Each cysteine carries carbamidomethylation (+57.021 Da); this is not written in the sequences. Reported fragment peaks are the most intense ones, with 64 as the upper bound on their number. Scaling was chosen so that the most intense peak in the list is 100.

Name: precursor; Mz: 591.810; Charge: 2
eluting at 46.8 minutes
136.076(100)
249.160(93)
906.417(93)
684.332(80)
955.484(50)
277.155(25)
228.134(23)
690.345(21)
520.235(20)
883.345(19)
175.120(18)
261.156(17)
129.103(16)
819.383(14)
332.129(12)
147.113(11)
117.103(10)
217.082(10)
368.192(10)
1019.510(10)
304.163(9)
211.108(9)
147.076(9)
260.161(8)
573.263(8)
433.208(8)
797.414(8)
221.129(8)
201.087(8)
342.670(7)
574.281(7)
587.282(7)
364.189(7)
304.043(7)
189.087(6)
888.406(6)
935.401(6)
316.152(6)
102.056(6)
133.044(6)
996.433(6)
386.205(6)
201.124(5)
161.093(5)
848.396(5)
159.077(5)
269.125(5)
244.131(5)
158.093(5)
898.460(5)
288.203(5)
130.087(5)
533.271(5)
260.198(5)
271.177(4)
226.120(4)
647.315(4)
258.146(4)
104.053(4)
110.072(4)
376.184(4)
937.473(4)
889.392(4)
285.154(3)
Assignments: 684.332 [y6], 955.484 [y9], 228.134 [b2], 175.120 [y1], 368.192 [b4-18], 304.163 [y2], 211.108 [b2-17], 433.208 [y3], 797.414 [y7], 342.670 [y6^2+], 587.282 [y5], 102.056 [E immonium], 386.205 [b4], 158.093 [y1-17], 898.460 [y8], 533.271 [y10-18^2+], 937.473 [y9-18], 285.154 [b3]
What it could be:
#1 VQGTIPPGEER: 99%
Modifications: none | Calculated monoisotopic mass: 1181.6041 Da | Bonds covered: 8 of 10 | Taxon: Gallus gallus | Neutral mass: 1181.605 Da
Likely interfering peptide: YLSEVASGDNK, 2+, precursor 591.78. Ions: 147.113 [y1], 261.156 [y2], 277.155 [b2], 364.189 [b3], 376.184 [y3], 520.235 [y5], 690.345 [y7], 819.383 [y8], 906.417 [y9]

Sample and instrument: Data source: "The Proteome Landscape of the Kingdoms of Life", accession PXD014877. Conditions of this sample: organism: Gallus gallus; fraction: high-pH fraction 7. Proteins were subjected to digestion with trypsin. The peptide ions were fragmented by HCD; the mass spectrometer was Q Exactive.